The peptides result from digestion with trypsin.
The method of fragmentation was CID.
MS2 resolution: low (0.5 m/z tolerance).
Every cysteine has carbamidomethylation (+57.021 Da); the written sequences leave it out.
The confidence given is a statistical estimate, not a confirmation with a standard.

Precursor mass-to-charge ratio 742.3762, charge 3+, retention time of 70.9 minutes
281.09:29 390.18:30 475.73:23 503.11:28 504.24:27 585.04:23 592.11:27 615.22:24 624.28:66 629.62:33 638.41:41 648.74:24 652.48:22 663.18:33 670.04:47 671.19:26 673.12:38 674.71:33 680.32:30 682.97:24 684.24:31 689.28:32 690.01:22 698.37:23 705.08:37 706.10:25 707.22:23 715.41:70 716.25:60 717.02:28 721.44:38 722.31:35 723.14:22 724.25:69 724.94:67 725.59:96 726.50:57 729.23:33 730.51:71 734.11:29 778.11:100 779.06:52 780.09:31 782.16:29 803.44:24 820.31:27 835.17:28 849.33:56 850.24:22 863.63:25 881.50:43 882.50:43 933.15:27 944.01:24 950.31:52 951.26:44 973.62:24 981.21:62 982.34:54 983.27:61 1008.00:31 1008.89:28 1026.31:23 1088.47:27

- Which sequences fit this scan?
  YTLDVDLKDIVTADCLQSR
Probability correct: 99%

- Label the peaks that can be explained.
  390.18 (y3) | 475.73 (y8²⁺) | 503.11 (y4) | 592.11 (b5) | 638.41 (b11²⁺) | 663.18 (y5) | 689.28 (b12²⁺ or b6-H2O) | 724.25 (b13²⁺) | 778.11 (y6) | 779.06 (y6 isotope) | 782.16 (b14²⁺) | 820.31 (b7) | 849.33 (y7) | 850.24 (y7 isotope) | 950.31 (y8) | 973.62 (b17-H2O²⁺) | 981.21 (y17²⁺) | 1026.31 (b18²⁺)

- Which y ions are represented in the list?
  y3, y4, y5, y6, y7, y8 and y17.

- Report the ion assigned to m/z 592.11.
  The annotation at m/z 592.11 is b5, which stands for the first 5 residues (YTLDV), charge 1+.

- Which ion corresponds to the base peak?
  The signal at m/z 778.11 corresponds to y6, namely the last 6 residues (DCLQSR), charge 1+.